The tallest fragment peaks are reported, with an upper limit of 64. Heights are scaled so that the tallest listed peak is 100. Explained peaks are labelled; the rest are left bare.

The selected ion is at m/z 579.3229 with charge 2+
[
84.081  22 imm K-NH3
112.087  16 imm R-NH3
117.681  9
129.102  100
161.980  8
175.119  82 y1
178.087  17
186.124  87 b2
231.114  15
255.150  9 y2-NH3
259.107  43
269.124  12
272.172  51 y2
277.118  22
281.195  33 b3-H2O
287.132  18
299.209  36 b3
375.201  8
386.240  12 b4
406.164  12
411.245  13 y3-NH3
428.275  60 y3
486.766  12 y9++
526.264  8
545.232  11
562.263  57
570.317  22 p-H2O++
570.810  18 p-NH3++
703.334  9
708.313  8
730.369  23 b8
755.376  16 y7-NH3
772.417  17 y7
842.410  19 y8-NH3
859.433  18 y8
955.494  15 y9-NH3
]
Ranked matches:
1. GKLSGTADRPR - 99%
Modified residues: none | Calculated monoisotopic mass: 1156.6313 Da | Mass error: -0.0 ppm | Intensity explained: 62% | Bonds covered: 6 of 10 | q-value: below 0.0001 | Source protein: Large ribosomal subunit protein uL18 (rplR, Q97SU6) | Location: 20-30 | Taxon: Streptococcus pneumoniae | Neutral mass: 1156.631 Da

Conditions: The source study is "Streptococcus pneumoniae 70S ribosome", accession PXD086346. Sample organism: Streptococcus pneumoniae TIGR4. The sample: strain: TIGR4; material: purified 70S ribosome; extract: in-gel trypsin digest, three gel slices. Proteins were subjected to digestion with trypsin. Run on Q Exactive HF.